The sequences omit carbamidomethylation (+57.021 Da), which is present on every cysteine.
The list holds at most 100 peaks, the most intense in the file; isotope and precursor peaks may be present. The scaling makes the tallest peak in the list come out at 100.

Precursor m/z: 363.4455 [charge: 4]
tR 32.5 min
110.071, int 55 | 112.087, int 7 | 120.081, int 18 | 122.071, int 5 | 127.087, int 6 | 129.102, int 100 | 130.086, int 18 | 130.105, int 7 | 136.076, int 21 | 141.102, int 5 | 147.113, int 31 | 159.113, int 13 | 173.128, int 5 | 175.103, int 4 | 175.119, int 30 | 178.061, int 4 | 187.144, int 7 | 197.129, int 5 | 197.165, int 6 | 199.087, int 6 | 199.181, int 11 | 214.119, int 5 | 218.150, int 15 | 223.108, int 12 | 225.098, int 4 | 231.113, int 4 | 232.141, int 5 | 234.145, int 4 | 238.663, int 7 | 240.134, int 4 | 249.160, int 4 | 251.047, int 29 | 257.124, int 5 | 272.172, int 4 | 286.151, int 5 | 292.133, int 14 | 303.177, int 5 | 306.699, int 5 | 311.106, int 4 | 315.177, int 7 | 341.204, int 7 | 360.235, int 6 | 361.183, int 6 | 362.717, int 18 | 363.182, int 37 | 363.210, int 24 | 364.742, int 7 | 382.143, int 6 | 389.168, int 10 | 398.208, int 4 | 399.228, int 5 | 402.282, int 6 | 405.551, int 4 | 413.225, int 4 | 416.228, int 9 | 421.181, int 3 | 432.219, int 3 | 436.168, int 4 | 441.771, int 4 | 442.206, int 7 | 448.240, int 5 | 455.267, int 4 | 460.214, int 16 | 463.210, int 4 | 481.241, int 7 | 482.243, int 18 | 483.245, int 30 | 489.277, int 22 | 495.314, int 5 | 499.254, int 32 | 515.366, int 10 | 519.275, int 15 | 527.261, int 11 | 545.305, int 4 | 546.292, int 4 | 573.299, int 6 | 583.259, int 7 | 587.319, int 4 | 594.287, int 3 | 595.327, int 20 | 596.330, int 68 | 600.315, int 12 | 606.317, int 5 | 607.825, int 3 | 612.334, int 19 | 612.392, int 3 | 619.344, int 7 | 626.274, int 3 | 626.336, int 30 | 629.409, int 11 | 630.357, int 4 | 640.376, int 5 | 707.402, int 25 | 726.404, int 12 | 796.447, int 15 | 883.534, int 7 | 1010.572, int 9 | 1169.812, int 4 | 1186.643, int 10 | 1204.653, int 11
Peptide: M(ox)VGHTIAVHEGRK, 0.95
Mods: oxidation on M1
Elemental formula: C61H103N21O18S
Theoretical neutral mass: 1449.7511 Da
Explained intensity: 28%
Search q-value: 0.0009
Cleavage: one end was not made by the enzyme
Order not shown by the fragments: M1-V2, G3-H4, A7-V8, G11-R12
Peaks accounted for: {"129.102": "y1-H2O", "110.071": "imm(H)", "147.113": "y1", "626.336": "y5", "489.277": "y4", "130.086": "y1-NH3", "796.447": "y7", "1204.653": "y11", "1186.643": "y11-H2O", "1010.572": "y9", "130.105": "y1-H2O isotope", "112.087": "imm(R-NH3)", "360.235": "y3", "240.134": "b3-CH4SO", "455.267": "y8++"}

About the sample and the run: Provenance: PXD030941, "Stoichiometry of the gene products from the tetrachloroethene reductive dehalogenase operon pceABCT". Cell-free extracts and soluble and membrane fractions from cultures grown on H2 with tetrachloroethene were analysed by discovery shotgun proteomics. These runs guided peptide selection for a targeted, heavy-peptide quantification. Digestion of the proteins employed trypsin. Note that the instrument was Orbitrap Exploris 480.